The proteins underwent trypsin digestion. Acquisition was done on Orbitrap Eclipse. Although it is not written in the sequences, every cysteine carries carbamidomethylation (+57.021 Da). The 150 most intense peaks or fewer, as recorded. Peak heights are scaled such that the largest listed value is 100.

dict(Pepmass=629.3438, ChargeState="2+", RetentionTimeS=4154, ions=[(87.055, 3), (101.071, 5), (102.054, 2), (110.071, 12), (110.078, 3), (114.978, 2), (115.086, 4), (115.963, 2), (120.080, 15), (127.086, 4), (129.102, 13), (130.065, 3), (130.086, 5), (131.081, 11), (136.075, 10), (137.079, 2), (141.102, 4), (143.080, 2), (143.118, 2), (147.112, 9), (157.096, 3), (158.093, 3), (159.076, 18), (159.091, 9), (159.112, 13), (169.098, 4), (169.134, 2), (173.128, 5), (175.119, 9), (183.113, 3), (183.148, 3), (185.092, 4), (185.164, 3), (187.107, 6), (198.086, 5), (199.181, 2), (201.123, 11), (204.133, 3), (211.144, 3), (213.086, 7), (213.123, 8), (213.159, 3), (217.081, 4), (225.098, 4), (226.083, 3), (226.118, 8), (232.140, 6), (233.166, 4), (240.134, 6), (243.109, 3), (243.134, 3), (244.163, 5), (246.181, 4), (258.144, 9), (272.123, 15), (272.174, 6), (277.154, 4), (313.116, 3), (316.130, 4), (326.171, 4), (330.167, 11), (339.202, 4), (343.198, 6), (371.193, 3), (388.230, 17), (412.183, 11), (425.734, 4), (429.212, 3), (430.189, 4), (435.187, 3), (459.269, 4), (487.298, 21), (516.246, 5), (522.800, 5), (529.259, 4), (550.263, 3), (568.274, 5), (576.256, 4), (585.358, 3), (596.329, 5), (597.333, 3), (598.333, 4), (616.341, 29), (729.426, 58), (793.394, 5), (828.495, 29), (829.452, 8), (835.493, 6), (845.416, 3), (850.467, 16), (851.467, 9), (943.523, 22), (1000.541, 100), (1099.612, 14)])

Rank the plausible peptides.
SAVGDVLEVGVGR - 0.99

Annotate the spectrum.
102.054 (immonium E), 129.102 (int(VG-CO)), 131.081 (a2), 157.096 (int(VG)), 158.093 (y1-NH3), 159.076 (b2), 175.119 (y1), 185.164 (int(VL-CO)), 213.159 (int(VL)), 232.140 (y2), 240.134 (b3-H2O), 243.134 (int(LE)), 258.144 (b3), 272.123 (int(VGD)), 371.193 (int(VGDV)), 388.230 (y4), 412.183 (b5-H2O), 430.189 (b5), 487.298 (y5), 529.259 (b6), 598.333 (y6-H2O), 616.341 (y6), 729.426 (y7), 828.495 (y8), 943.523 (y9), 1000.541 (y10), 1099.612 (y11)

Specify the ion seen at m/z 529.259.
m/z 529.259 is due to b6, that is, the first 6 residues (SAVGDV), charge 1+.

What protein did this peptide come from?
Methyltransferase domain-containing protein (TGME49_247590, S8ENN8), residues 494 to 506.